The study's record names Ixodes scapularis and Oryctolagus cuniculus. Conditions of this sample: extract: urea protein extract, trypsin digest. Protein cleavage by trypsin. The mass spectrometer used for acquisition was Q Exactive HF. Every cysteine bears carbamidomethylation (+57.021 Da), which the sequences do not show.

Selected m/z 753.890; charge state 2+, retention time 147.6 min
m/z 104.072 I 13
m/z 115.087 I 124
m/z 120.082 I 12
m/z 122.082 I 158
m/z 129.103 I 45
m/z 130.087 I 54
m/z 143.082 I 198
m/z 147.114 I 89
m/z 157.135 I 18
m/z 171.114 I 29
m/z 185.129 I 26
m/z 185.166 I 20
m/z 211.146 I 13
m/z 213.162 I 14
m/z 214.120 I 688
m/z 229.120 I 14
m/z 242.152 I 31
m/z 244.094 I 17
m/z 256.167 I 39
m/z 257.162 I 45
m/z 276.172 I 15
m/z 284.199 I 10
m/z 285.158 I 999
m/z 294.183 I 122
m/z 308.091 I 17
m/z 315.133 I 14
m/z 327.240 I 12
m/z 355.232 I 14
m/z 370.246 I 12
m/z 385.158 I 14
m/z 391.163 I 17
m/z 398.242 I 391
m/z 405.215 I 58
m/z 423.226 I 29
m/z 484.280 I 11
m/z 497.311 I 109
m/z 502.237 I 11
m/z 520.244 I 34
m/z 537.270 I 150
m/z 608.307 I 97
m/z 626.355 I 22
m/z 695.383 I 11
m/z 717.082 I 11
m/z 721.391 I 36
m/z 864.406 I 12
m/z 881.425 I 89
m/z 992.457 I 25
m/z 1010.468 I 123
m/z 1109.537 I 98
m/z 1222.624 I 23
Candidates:
- [Carbamyl]-VAALVECIANEFK - strong, 90%
Modified residues: carbamylation on the N-terminus; Molecular formula: C66H107N17O21S; Calculated mass: 1505.7548 Da; Matched intensity: 92%; Backbone bonds with an ion: 12 of 12; From protein: Putative conserved plasma membrane protein (A0A4D5RN48); Residues: 126-138; Organism: Ixodes scapularis; Observed mass: 1505.765 Da
Fragment assignments:
m/z 104.072 I 13 none
m/z 115.087 I 124 a1
m/z 120.082 I 12 immonium F
m/z 122.082 I 158 none
m/z 129.103 I 45 y1-H2O
m/z 130.087 I 54 y1-NH3
m/z 143.082 I 198 b1
m/z 147.114 I 89 y1
m/z 157.135 I 18 int. AL-CO
m/z 171.114 I 29 none
m/z 185.129 I 26 int. AL
m/z 185.166 I 20 int. LV-CO
m/z 211.146 I 13 none
m/z 213.162 I 14 int. LV
m/z 214.120 I 688 b2
m/z 229.120 I 14 int. VE
m/z 242.152 I 31 none
m/z 244.094 I 17 int. NE
m/z 256.167 I 39 int. AAL
m/z 257.162 I 45 a3
m/z 276.172 I 15 y2-H2O
m/z 284.199 I 10 int. ALV
m/z 285.158 I 999 b3
m/z 294.183 I 122 y2
m/z 308.091 I 17 none
m/z 315.133 I 14 int. ANE
m/z 327.240 I 12 none
m/z 355.232 I 14 none
m/z 370.246 I 12 a4
m/z 385.158 I 14 none
m/z 391.163 I 17 int. NEF
m/z 398.242 I 391 b4
m/z 405.215 I 58 y3-H2O
m/z 423.226 I 29 y3
m/z 484.280 I 11 none
m/z 497.311 I 109 b5
m/z 502.237 I 11 int. LVEC
m/z 520.244 I 34 y4-NH3
m/z 537.270 I 150 y4
m/z 608.307 I 97 y5
m/z 626.355 I 22 b6
m/z 695.383 I 11 none
m/z 717.082 I 11 none
m/z 721.391 I 36 y6
m/z 864.406 I 12 y7-NH3
m/z 881.425 I 89 y7
m/z 992.457 I 25 y8-H2O
m/z 1010.468 I 123 y8
m/z 1109.537 I 98 y9
m/z 1222.624 I 23 y10